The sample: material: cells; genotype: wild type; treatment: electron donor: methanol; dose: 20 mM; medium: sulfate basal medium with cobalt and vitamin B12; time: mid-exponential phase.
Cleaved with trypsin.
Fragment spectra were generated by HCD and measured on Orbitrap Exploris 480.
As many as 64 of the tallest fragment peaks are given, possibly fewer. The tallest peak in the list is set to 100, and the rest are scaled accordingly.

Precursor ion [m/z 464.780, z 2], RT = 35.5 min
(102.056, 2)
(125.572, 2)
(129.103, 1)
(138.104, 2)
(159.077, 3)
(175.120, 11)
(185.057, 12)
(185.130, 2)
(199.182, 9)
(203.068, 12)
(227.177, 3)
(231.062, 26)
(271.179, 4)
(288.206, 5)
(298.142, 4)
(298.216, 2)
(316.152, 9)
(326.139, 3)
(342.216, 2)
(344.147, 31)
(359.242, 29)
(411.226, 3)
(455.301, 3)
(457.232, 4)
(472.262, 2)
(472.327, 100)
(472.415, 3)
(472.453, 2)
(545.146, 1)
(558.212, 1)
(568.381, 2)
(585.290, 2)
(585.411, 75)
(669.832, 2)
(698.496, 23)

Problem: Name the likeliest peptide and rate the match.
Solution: DDLLLALR
Conf.: 99%
Other possibilities: none

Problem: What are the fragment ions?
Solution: [(175.120, "y1"), (185.130, "internal LA"), (199.182, "internal LL-CO"), (203.068, "a2"), (227.177, "internal LL"), (231.062, "b2"), (271.179, "y2-NH3"), (288.206, "y2"), (298.216, "internal LLA"), (316.152, "a3"), (326.139, "b3-H2O"), (342.216, "y3-NH3"), (344.147, "b3"), (359.242, "y3"), (455.301, "y4-NH3"), (457.232, "b4"), (472.327, "y4"), (568.381, "y5-NH3"), (585.411, "y5"), (698.496, "y6")]